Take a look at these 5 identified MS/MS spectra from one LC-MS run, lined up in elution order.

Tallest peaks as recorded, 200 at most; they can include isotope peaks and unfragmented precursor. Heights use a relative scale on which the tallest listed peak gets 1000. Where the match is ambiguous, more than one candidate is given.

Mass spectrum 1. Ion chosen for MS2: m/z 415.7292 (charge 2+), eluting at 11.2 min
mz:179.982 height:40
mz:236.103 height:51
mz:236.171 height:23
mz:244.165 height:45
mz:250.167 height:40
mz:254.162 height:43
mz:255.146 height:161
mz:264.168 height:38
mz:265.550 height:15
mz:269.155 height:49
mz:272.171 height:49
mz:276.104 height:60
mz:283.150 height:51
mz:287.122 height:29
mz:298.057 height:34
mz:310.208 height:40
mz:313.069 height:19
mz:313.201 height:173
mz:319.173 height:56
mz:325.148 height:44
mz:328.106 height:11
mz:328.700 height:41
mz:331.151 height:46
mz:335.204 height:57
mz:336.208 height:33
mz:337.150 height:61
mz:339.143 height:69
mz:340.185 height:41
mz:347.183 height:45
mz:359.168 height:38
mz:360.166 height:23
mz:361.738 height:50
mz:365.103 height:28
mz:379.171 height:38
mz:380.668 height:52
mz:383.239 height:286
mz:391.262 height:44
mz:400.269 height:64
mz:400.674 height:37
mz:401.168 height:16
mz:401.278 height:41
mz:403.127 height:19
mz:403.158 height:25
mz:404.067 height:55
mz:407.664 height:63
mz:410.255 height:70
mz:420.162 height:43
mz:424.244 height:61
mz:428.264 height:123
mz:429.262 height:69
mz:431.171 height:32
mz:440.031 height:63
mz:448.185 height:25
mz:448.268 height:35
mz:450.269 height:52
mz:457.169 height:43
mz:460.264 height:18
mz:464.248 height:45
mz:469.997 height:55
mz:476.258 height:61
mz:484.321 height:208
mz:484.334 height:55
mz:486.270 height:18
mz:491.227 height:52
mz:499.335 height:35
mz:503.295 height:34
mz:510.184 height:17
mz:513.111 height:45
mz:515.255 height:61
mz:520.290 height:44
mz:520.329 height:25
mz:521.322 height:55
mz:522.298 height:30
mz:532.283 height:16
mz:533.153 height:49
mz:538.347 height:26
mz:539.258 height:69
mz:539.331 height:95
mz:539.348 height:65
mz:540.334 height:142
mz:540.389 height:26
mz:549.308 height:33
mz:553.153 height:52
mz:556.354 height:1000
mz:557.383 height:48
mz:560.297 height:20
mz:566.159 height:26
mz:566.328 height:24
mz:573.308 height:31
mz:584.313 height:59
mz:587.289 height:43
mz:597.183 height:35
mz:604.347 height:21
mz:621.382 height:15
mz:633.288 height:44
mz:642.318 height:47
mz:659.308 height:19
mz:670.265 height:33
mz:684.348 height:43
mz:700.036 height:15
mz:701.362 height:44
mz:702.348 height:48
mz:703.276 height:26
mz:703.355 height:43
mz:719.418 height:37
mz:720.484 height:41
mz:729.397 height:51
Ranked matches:
1) [-17.0265]-QYGVRPK [0.99]
Precursor mass error: -1.0 ppm; Observed mass: 829.444 Da
Assignments: y2 = 244.165, y3 = 400.269, y4 = 499.335, y4^2+ = 250.167, y5 = 556.354, y6 = 719.418, b5 = 587.289, b6 = 684.348, y3-17 = 383.239, y5-17 = 539.331, int. YGVR = 476.258

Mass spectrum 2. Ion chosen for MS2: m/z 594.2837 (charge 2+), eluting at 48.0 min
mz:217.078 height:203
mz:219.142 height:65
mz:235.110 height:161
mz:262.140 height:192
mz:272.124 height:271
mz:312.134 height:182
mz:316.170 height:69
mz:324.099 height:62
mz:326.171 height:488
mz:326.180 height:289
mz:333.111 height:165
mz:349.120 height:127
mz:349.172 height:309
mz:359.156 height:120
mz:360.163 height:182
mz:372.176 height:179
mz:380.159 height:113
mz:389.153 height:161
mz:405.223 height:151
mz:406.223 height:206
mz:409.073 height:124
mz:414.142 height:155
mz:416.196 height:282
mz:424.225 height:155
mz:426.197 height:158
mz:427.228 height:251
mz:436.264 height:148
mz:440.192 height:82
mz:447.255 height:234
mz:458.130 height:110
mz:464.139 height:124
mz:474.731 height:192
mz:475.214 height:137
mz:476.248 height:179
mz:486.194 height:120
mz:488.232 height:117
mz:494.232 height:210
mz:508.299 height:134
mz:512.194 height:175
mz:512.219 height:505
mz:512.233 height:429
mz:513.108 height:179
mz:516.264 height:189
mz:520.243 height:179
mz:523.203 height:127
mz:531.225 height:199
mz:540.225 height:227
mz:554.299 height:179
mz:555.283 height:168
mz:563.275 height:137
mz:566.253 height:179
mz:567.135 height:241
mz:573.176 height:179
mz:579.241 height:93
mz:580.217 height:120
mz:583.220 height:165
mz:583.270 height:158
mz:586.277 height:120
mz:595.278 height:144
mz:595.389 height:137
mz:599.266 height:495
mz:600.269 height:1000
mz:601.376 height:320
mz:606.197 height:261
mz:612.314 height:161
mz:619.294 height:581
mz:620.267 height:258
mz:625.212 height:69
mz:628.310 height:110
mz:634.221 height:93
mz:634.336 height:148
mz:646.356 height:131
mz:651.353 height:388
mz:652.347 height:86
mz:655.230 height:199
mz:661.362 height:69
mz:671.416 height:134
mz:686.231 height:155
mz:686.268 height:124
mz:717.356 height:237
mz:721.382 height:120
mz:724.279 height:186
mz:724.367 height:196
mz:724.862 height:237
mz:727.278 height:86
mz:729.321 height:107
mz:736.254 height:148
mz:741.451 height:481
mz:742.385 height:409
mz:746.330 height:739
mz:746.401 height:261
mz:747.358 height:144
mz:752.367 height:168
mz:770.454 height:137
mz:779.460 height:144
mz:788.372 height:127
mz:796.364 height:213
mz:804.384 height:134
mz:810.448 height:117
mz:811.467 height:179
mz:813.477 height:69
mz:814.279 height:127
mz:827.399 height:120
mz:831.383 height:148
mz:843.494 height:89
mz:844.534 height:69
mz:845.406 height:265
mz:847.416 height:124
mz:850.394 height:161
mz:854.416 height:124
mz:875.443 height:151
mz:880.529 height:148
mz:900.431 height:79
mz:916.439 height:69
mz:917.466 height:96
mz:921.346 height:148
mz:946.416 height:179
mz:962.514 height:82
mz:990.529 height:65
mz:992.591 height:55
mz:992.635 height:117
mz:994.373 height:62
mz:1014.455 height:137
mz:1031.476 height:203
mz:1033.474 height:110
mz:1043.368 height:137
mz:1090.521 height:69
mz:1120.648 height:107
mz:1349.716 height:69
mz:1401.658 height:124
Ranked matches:
1) GVDAVFSYSDK [0.99]
Precursor mass error: +1.9 ppm; Observed mass: 1186.553 Da
Assignments: y2 = 262.140, y3 = 349.172, y4 = 512.233, y5 = 599.266, y6 = 746.330, y7 = 845.406, y8 = 916.439, y9 = 1031.476, b3 = 272.124, y4-18 = 494.232, y7-18 = 827.399, y9-17 = 1014.455, b5-18 = 424.225

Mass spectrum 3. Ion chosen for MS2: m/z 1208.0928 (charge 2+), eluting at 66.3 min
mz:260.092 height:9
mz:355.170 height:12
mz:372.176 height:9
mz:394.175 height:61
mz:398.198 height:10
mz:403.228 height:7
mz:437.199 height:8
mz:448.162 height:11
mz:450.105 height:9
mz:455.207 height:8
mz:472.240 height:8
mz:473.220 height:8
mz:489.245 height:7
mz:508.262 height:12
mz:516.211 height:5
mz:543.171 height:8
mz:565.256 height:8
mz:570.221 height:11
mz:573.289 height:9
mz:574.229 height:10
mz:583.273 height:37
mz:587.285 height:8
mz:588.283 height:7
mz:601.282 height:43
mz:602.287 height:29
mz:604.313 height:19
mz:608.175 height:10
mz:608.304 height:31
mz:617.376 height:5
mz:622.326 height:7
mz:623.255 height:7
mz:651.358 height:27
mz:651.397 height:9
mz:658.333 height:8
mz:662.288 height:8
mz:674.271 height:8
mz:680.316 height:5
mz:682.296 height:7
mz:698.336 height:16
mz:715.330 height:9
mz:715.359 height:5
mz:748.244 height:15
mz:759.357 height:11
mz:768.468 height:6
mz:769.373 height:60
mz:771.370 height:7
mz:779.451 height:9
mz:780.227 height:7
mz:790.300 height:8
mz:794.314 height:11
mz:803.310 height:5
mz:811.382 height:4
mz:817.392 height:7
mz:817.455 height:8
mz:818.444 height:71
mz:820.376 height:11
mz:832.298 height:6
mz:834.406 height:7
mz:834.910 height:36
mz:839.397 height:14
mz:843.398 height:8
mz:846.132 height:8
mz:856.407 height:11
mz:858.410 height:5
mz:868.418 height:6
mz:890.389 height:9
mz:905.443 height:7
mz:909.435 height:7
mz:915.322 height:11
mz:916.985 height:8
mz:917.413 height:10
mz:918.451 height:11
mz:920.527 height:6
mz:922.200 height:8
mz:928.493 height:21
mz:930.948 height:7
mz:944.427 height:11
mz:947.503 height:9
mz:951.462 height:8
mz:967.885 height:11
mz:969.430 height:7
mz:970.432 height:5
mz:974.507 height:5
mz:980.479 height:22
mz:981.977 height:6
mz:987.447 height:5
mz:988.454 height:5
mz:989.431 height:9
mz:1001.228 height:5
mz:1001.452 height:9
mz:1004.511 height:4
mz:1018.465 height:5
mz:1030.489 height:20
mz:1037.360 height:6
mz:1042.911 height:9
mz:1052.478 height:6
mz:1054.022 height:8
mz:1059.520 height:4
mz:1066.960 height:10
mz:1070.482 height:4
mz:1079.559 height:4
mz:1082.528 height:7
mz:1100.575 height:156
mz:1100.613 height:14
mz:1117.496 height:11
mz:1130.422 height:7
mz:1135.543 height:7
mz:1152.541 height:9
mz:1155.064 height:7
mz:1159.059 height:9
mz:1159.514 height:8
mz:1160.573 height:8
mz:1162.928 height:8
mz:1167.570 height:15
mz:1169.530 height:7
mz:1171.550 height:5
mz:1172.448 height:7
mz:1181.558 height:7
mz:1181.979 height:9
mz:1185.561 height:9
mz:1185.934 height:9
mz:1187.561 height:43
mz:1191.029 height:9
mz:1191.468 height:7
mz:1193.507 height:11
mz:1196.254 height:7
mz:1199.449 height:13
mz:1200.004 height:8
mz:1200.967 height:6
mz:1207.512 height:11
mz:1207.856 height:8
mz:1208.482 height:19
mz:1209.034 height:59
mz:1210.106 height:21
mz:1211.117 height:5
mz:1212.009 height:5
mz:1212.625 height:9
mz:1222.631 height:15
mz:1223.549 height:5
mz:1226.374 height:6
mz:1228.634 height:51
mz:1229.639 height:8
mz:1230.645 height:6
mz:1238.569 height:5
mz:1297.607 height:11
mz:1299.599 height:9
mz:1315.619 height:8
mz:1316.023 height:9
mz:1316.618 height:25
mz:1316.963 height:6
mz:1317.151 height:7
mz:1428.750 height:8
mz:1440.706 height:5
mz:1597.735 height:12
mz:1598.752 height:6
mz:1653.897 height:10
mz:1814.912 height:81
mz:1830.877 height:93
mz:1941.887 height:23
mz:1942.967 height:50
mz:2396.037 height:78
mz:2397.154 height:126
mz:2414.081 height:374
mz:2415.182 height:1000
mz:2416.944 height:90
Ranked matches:
1) EELTQPASMTVQPGQPLTISC[+57.0215]K [0.90]
Precursor mass error: -4.6 ppm; Observed mass: 2414.171 Da
Assignments: y3 = 394.175, y5 = 608.304, y7 = 818.444, y10 = 1100.575, y11 = 1228.634, y13 = 1428.750, y17 = 1814.912, y18 = 1942.967, b3 = 372.176, b4 = 473.220, b5 = 601.282, b6 = 698.336, b7 = 769.373, b8 = 856.407, b9 = 987.447, b11 = 1187.561, b12 = 1315.619, y4-18 = 489.245, y8-18 = 928.493, b5-18 = 583.273, b9-18 = 969.430, b10-18 = 1070.482, b12-18 = 1297.607, a5 = 573.289, precursor = 2415.182, int. ELTQ = 472.240, int. PASMTV = 587.285, b5 isotope = 602.287, b9-18 isotope = 970.432, b9 isotope = 988.454, y11 isotope = 1229.639, y11 2nd isotope = 1230.645

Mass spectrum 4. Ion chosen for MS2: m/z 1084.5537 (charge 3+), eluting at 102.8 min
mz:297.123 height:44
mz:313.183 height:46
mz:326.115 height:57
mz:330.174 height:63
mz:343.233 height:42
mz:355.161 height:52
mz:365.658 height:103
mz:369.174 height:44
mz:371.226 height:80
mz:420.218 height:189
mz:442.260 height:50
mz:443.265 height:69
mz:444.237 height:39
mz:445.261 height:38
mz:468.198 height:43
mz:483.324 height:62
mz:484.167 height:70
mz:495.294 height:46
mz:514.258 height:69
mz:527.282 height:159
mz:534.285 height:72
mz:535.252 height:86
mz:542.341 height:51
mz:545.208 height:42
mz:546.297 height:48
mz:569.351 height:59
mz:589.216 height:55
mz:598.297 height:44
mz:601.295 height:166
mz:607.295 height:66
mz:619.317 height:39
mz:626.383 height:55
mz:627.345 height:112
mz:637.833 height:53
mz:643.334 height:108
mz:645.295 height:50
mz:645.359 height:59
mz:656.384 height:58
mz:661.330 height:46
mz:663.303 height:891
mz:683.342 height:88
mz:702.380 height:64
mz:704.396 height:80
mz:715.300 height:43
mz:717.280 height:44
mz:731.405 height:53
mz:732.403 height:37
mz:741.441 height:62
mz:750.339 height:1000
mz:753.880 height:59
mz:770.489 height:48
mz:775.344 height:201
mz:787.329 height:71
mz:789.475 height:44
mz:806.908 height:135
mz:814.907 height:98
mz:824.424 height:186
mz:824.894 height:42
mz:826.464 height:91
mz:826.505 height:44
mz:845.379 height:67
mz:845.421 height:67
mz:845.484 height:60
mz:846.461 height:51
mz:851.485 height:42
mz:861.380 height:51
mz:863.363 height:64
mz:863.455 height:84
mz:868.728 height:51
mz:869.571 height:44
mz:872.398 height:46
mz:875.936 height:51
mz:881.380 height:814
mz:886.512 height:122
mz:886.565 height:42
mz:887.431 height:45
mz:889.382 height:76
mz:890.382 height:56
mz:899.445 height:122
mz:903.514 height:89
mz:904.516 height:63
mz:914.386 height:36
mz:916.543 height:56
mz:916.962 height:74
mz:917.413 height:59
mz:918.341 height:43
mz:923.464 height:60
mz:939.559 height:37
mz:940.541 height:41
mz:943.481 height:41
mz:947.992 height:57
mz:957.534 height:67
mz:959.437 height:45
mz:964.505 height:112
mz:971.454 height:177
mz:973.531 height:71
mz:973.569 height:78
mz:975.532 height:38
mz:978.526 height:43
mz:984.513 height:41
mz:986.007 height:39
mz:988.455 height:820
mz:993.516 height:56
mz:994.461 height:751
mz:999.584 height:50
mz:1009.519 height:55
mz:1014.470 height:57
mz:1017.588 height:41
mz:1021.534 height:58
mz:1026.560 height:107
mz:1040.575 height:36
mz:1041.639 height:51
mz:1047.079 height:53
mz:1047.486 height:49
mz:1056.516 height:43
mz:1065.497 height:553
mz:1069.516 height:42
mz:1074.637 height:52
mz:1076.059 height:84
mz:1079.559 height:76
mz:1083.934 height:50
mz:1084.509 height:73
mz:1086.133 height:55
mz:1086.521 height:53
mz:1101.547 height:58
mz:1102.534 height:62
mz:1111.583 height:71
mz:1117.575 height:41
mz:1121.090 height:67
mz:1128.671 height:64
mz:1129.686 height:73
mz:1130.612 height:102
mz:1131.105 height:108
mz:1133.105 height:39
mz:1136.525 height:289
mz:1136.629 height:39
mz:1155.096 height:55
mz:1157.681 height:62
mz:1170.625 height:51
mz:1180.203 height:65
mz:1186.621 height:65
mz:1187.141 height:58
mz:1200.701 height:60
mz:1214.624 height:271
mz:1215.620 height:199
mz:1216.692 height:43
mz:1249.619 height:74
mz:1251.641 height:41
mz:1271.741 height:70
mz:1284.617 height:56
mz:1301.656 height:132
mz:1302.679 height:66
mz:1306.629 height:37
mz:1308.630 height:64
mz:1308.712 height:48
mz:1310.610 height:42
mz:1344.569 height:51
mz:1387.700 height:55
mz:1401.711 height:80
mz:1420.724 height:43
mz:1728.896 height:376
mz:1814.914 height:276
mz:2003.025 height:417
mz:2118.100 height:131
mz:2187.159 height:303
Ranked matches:
1) AIASTTDDNVLLSPFTVSLGLAALMSGADGSTR [0.99]
Precursor mass error: +0.0 ppm; Observed mass: 3250.639 Da
Assignments: y4 = 420.218, y7 = 663.303, y8 = 750.339, y9 = 881.380, y10 = 994.461, y11 = 1065.497, y12 = 1136.525, y13 = 1249.619, y14 = 1306.629, y16^2+ = 753.880, y22^2+ = 1076.059, b8 = 775.344, b9 = 889.382, b10 = 988.455, b11 = 1101.547, b12 = 1214.624, b13 = 1301.656, b20 = 2003.025, b22 = 2187.159, y7-18 = 645.295, y9-18 = 863.363, y11-18 = 1047.486, y15-18 = 1401.711, y18-17^2+ = 845.421, b6-18 = 527.282, b13-17 = 1284.617, b18-18 = 1814.914, a12 = 1186.621, int. SLGL = 371.226, int. PFTVSL = 645.359, b9 isotope = 890.382, b12 isotope = 1215.620

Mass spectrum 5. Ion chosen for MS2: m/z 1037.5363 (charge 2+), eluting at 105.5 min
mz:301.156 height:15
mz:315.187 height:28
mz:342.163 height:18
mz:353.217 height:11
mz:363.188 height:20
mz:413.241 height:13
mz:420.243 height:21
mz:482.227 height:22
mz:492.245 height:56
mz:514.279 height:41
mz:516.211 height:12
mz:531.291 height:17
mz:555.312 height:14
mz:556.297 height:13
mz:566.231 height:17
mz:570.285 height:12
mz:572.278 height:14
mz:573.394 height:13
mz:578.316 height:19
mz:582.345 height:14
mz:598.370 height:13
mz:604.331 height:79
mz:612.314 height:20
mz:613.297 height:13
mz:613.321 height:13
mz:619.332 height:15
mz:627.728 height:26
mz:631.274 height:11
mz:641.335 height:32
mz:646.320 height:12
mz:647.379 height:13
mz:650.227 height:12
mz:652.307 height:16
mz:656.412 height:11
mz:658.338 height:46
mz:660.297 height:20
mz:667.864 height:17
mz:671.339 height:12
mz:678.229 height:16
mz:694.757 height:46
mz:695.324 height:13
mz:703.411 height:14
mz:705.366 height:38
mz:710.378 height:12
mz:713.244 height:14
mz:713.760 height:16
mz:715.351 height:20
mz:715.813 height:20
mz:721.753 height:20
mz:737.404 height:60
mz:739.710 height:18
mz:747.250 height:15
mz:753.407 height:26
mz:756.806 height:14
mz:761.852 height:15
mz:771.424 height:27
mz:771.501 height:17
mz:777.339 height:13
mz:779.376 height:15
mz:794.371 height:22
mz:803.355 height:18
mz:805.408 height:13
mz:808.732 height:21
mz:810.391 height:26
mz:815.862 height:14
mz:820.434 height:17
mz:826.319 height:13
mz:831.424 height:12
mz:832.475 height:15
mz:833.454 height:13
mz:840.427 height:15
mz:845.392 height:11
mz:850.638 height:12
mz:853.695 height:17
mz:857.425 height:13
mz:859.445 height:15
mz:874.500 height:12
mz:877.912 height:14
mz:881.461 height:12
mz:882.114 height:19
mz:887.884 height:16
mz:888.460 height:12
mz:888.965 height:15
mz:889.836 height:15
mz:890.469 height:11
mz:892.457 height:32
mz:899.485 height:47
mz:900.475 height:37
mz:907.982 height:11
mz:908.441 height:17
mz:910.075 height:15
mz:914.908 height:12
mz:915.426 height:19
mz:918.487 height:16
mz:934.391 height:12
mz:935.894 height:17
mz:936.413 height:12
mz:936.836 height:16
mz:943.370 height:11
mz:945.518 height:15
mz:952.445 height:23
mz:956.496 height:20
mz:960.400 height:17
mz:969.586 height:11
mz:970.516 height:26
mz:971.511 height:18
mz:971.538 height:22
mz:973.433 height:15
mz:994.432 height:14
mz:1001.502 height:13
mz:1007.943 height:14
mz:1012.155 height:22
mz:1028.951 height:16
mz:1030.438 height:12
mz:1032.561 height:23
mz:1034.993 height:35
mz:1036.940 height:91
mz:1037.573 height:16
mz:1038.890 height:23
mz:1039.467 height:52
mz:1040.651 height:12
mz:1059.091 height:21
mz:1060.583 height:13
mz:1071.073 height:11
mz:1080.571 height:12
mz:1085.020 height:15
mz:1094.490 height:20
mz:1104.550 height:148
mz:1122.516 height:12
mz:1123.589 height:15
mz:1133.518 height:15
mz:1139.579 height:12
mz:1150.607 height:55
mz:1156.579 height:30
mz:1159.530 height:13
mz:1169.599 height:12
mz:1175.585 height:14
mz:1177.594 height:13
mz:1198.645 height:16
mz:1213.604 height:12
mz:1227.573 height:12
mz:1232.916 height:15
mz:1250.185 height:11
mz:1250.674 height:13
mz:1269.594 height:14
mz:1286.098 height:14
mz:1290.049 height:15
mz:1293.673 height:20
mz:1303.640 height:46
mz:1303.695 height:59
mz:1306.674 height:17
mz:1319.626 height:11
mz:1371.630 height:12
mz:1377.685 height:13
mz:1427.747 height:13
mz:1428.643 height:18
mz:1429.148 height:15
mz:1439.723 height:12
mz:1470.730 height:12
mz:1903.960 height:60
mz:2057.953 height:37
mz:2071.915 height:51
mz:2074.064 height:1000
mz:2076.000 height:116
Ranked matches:
1) GLELTGSIQAGEGSAVLQESK [0.99]
Precursor mass error: -0.4 ppm; Observed mass: 2073.058 Da
Assignments: y3 = 363.188, y5 = 604.331, y9 = 918.487, y11 = 1104.550, y12 = 1175.585, y13 = 1303.640, y17^2+ = 831.424, y19 = 1903.960, b4 = 413.241, b5 = 514.279, b7 = 658.338, b8 = 771.424, b9 = 899.485, b10 = 970.516, b12 = 1156.579, b13 = 1213.604, b16 = 1470.730, y9-18 = 900.475, b8-18 = 753.407, b9-18 = 881.461, precursor = 2074.064

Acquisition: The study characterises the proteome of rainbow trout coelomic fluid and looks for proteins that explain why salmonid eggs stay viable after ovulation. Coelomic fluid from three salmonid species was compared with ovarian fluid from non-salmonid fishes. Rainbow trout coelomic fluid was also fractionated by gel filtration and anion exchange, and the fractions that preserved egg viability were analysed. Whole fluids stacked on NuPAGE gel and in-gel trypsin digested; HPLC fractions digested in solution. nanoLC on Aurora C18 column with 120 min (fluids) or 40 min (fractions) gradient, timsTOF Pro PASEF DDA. The digestion used trypsin. Run on timsTOF Pro.